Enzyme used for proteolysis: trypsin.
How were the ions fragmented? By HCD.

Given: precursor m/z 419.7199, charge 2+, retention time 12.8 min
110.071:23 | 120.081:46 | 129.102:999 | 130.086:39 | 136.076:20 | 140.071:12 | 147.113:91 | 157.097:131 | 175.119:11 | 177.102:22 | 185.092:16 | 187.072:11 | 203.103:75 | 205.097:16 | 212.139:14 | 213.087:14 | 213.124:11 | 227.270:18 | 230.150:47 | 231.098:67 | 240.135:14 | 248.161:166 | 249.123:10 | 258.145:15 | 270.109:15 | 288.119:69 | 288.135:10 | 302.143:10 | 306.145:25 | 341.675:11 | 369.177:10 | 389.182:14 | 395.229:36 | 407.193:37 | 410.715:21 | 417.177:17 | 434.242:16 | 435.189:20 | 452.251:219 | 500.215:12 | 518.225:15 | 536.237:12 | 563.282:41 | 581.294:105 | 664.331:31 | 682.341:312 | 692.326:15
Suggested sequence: GVTEGFTK
Conf.: 0.99
Chemical formula: C37H59N9O13 | Matched intensity: 92% | Cleavages seen: 6 of 7 | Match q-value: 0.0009 | Measured neutral mass: 837.425 Da | Order taken from the database: G1-V2
Peak labels:
F immonium	120.081
a2	129.102
y1-NH3	130.086
y1	147.113
b2	157.097
int GF-CO	177.102
int EG	187.072
int TE-CO	203.103
int GF	205.097
int TE-H2O	213.087
a3	230.150
int TE	231.098
b3-H2O	240.135
y2	248.161
int FT	249.123
b3	258.145
int TEG-H2O	270.109
int TEG	288.119
int GFT-H2O	288.135
int GFT	306.145
y6(2+)	341.675
b4-H2O	369.177
y3	395.229
prec-H2O(2+)	410.715
y4-H2O	434.242
int TEGF	435.189
y4	452.251
y5-H2O	563.282
y5	581.294
y6-H2O	664.331
y6	682.341
b7	692.326